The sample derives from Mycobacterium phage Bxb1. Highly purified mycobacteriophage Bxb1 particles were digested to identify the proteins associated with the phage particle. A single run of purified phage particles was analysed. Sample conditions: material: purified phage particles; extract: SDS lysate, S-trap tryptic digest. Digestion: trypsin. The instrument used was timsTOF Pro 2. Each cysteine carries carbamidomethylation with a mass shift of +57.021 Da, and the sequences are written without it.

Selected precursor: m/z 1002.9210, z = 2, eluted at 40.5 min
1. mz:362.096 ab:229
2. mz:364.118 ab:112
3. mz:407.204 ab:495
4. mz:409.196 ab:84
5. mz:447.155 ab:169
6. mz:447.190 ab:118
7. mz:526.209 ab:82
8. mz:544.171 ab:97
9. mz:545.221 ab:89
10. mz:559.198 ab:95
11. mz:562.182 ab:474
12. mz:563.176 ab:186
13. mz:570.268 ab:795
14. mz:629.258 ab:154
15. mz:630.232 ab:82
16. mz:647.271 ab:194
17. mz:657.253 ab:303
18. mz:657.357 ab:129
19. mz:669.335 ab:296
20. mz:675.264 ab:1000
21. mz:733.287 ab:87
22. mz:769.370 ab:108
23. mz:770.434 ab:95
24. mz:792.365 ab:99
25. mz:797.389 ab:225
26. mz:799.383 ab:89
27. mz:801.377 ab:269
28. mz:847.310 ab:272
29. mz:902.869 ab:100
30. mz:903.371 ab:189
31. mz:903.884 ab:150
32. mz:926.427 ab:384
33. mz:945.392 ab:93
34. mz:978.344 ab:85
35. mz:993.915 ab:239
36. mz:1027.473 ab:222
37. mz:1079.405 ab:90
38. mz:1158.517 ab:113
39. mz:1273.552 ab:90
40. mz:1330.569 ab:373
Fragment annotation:
407.204 y3
447.155 b4
544.171 b5-H2O
562.182 b5
570.268 y4
647.271 a6
657.253 b6-H2O
669.335 y5
675.264 b6
797.389 y6
847.310 b8
902.869 y15(2+)
903.371 y15(2+) M+1
926.427 y7
978.344 b9
993.915 precursor-H2O(2+)
1027.473 y8
1079.405 b10
1158.517 y9
1273.552 y10
1330.569 y11
Proposed sequence: AEMDDIGDMTEQVYTMR (confidence 99%)
Chemical formula: C81H129N21O32S3 | Monoisotopic mass: 2003.8275 Da | Error: -0.0 ppm | Matched intensity: 73% | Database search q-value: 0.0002 | Source protein: Head-to-tail stopper (16, Q9B0A5) | Location: 63-79 | Taxon: Mycobacterium phage | Measured neutral mass: 2003.827 Da | Order not fixed by the main ion series: A1-E2, M3-D4, T15-R17